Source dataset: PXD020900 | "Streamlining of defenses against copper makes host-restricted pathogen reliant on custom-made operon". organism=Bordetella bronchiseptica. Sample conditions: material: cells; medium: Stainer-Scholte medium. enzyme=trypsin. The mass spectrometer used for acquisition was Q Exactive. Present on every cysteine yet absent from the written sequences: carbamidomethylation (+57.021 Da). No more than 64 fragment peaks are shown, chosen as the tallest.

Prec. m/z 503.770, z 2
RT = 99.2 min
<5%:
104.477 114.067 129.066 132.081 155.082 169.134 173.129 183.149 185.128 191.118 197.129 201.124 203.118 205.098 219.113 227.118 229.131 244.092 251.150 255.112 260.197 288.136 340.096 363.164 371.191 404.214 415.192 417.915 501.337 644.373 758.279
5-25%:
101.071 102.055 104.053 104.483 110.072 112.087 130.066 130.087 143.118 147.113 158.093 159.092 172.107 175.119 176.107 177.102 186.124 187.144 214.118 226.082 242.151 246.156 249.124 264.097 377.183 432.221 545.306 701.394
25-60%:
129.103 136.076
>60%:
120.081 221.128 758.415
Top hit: TFGGVIGEAR (99%)
PTMs: none
Elemental formula: C44H71N13O14
Intensity explained: 55%
Bonds covered: 7 of 9
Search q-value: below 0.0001
Source protein: Chlorophyll synthesis pathway protein BchC (L490_0932, A0ABR4RH52)
Residues: 95-104
Organism: Bordetella bronchiseptica
Precursor neutral mass: 1005.525 Da
Residues whose order the peaks leave open: T1-F2, G7-E8
Assigned peaks:
ion	m/z
E immonium	102.055
R-17 immonium	112.087
F immonium	120.081
y1-17	158.093
y1	175.119
internal FG-28	177.102
internal FG	205.098
internal GGV	214.118
a2	221.128
y2-17	229.131
y2	246.156
b2	249.124
b3-18	288.136
b4	363.164
internal IGEA	371.191
y4-17	415.192
y4	432.221
y5	545.306
y6	644.373
y7	701.394
y8	758.415